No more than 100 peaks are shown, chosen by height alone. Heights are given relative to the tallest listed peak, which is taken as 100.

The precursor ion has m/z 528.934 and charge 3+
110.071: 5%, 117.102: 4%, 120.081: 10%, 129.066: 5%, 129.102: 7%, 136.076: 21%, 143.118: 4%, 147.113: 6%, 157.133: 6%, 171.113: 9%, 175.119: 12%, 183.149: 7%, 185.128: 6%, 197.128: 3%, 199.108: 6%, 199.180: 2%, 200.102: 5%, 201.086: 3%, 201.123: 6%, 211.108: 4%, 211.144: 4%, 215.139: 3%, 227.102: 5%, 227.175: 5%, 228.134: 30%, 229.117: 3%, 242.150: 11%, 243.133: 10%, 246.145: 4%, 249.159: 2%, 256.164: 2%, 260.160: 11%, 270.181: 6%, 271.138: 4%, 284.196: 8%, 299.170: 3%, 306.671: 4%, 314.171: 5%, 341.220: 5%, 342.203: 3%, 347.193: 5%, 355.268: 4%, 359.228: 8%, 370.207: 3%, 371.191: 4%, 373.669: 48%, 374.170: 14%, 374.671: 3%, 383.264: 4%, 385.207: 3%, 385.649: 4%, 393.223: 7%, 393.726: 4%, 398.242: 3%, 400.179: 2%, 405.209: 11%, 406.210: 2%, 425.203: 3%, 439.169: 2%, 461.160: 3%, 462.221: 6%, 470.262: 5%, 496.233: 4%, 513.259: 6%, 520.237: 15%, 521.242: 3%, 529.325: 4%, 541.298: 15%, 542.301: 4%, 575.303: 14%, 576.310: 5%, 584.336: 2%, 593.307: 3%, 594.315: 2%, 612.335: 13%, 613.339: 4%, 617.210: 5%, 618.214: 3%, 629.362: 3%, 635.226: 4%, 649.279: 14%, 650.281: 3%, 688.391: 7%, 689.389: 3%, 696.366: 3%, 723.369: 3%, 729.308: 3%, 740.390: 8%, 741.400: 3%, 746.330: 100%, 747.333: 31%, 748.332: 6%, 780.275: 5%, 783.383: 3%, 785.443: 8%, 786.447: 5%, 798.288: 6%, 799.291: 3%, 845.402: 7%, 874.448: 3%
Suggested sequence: VQLEAAQVPEDTER
Confidence in the match: near certain
PTMs: none; Share of listed intensity explained: 59%; Cleavages seen: 11 of 13; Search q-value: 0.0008
Fragment matches: 746.330 y6 | 373.669 y6²⁺ | 747.333 y6+i | 228.134 b2 | 541.298 b5 | 520.237 y4 | 374.170 y6²⁺+i | 649.279 y5 | 612.335 b6 | 175.119 y1 | 242.150 int(QL) | 405.209 y3 | 243.133 int(LE) | 740.390 b7 | 845.402 y7 | 748.332 y6+2i | 199.108 int(PE-CO) | 314.171 int(LEA) | 341.220 b3 | 470.262 b4 | 200.102 int(AQ) | 227.102 int(PE) | 542.301 b5+i | 371.191 int(QLE) | 211.108 b2-NH3 | 613.339 b6+i | 271.138 int(AAQ) | 201.086 int(EA) | 215.139 int(LE-CO) | 299.170 int(AQV) | 650.281 y5+i | 723.369 b7-NH3 | 370.207 int(AAQV) | 521.242 y4+i | 374.671 y6²⁺+2i | 385.207 int(LEAA) | 729.308 y6-NH3 | 741.400 b7+i | 197.128 int(VP) | 406.210 y3+i | 584.336 a6 | 400.179 int(EAAQ)

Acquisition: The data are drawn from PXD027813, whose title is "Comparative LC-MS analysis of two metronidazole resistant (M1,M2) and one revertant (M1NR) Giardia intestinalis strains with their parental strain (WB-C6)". The biological material was derived from Giardia lamblia ATCC 50803. Sample conditions: material: trophozoite cells; medium: TYI-S-33; strain: WB-C6; genotype: parental, metronidazole sensitive. The peptides result from digestion with trypsin. Measured on Q Exactive Plus (HCD).